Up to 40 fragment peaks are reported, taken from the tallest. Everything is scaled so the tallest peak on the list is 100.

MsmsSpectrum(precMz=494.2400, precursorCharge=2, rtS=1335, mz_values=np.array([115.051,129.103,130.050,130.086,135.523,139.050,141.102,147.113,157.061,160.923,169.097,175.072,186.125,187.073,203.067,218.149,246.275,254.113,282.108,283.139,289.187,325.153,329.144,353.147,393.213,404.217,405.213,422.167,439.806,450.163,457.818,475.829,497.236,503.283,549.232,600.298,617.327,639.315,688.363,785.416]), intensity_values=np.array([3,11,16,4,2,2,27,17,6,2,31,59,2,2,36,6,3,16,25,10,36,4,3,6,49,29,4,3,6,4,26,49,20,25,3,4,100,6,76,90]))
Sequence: DSPANVDAAK [99%]
Mods: none; Precursor mass error: -1.5 ppm; Share of listed intensity explained: 81%; Cleavages seen: 8 of 9; From protein: Ubiquitin-conjugating enzyme E2 G1 (UBE2G1, P62253); Residues: 134-143; Protein's organism: Homo sapiens; Measured neutral mass: 986.465 Da; Stretches of unproven order: D1-S2
What each peak is: 617.327 (y6), 785.416 (y8), 688.363 (y7), 175.072 (a2), 393.213 (y8++), 289.187 (y3), 203.067 (b2), 169.097 (int. PA), 404.217 (y4), 141.102 (int. PA-CO), 503.283 (y5), 282.108 (b3-H2O), 497.236 (int. PANVD), 147.113 (y1), 129.103 (y1-H2O), 283.139 (int. PAN), 218.149 (y2), 353.147 (b4-H2O), 600.298 (y6-NH3), 130.086 (y1-NH3), 329.144 (int. NVD), 187.073 (int. DA)

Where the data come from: The material is from Homo sapiens. For these spectra the fragmentation method was HCD.